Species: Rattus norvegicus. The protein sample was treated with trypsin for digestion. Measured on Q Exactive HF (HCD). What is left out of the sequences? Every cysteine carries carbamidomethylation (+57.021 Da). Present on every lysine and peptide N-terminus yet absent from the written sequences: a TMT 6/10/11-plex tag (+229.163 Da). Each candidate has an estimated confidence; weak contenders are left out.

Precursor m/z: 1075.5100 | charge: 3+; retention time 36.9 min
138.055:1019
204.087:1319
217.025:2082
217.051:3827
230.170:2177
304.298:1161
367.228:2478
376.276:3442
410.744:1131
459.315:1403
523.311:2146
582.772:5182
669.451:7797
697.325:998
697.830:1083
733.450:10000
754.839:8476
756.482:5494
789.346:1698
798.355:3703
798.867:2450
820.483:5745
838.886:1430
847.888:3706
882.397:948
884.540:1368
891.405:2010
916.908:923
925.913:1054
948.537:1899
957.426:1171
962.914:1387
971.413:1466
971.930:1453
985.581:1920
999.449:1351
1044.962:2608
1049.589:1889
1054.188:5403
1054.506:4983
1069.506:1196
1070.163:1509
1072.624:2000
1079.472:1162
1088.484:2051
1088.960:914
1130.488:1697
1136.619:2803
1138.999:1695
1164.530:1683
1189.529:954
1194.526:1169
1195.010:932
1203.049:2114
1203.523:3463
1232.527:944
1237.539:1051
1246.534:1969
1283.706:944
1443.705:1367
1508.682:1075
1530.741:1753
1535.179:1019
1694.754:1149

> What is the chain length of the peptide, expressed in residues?
Peptide length = 23 residues.

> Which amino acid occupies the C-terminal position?
Lysine, K.

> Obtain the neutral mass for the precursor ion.
Using (m/z − 1.00728) × 3, the mass is 3223.508 Da.

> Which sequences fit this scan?
TLRECCDTQDSVSCFSTQSPLM[Oxidation]K
Conf.: confident, 99%
Lower-ranked matches: none found

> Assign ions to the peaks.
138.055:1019 unassigned
204.087:1319 unassigned
217.025:2082 unassigned
217.051:3827 unassigned
230.170:2177 whole tag
304.298:1161 unassigned
367.228:2478 y4²⁺
376.276:3442 y1
410.744:1131 y5²⁺
459.315:1403 y2-CH4SO
523.311:2146 y2
582.772:5182 b7²⁺
669.451:7797 y4-CH4SO
697.325:998 b9²⁺
697.830:1083 b9²⁺ isotope
733.450:10000 y4
754.839:8476 b10²⁺
756.482:5494 y5-CH4SO
789.346:1698 b11-H2O²⁺
798.355:3703 b11²⁺
798.867:2450 unassigned
820.483:5745 y5
838.886:1430 b12-H2O²⁺
847.888:3706 b12²⁺
882.397:948 b13-H2O²⁺
884.540:1368 y6-CH4SO
891.405:2010 b13²⁺
916.908:923 unassigned
925.913:1054 unassigned
948.537:1899 y6
957.426:1171 unassigned
962.914:1387 b14-NH3²⁺
971.413:1466 b14²⁺
971.930:1453 unassigned
985.581:1920 unassigned
999.449:1351 unassigned
1044.962:2608 b15²⁺
1049.589:1889 y7
1054.188:5403 unassigned
1054.506:4983 unassigned
1069.506:1196 precursor-H2O³⁺
1070.163:1509 unassigned
1072.624:2000 y8-CH4SO
1079.472:1162 b16-H2O²⁺
1088.484:2051 b16²⁺
1088.960:914 unassigned
1130.488:1697 b17-NH3²⁺
1136.619:2803 y8
1138.999:1695 b17²⁺
1164.530:1683 b7
1189.529:954 unassigned
1194.526:1169 b18-NH3²⁺
1195.010:932 unassigned
1203.049:2114 unassigned
1203.523:3463 unassigned
1232.527:944 unassigned
1237.539:1051 b19-H2O²⁺
1246.534:1969 b19²⁺
1283.706:944 y9
1443.705:1367 y10
1508.682:1075 b10
1530.741:1753 y11
1535.179:1019 unassigned
1694.754:1149 b12

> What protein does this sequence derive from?
Vitamin D-binding protein (Gc, P04276), residues 371 to 393.

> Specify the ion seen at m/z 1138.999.
m/z 1138.999, ion b17²⁺, the first 17 residues (TLRECCDTQDSVSCFST), charge 2+.

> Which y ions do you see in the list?
y1, y2, y4, y5, y6, y7, y8, y9, y10 and y11.